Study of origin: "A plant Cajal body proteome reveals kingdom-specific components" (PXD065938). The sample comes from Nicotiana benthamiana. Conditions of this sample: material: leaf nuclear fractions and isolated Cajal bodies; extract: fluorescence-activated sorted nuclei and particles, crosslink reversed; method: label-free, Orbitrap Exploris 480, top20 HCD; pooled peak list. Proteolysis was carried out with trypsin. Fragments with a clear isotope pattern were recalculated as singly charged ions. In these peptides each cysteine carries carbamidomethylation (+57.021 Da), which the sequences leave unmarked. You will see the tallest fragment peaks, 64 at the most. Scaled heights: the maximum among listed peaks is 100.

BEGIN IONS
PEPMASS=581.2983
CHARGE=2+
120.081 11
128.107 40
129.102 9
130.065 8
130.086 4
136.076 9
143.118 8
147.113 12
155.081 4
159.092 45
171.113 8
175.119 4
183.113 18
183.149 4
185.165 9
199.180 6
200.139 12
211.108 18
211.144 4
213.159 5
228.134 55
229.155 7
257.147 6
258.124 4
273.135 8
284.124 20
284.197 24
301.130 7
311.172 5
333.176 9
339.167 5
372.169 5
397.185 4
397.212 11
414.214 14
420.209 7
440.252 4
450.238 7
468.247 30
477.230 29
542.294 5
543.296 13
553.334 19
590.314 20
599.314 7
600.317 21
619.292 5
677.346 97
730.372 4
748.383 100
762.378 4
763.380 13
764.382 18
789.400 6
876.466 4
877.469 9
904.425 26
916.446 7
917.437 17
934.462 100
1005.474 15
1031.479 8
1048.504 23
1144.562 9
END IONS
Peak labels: y1-H2O (129.102) | y1-NH3 (130.086) | LG-CO internal (143.118) | y1 (147.113) | Imm-W (159.092) | LG internal (171.113) | a2 (200.139) | b2-NH3 (211.108) | b2 (228.134) | WA internal (258.124) | NW-CO internal (273.135) | NW internal (301.130) | y3 (333.176) | NWA internal (372.169) | b3-NH3 (397.185) | b3 (414.214) | y4 (420.209) | y5 (477.230) | y6 (590.314) | y7 (677.346) | y8-H2O (730.372) | y8 (748.383) | y9-H2O (916.446) | y9-NH3 (917.437) | y9 (934.462) | y10-NH3 (1031.479) | y10 (1048.504)
Suggested sequence: LNWASLGSGEK
Reliability: 99%
Could also be: -
PTMs: none
Chemical formula: C51H80N14O17
Theoretical neutral mass: 1160.5826 Da
Intensity explained: 61%
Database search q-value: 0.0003
Residues the ladder does not order: G9-E10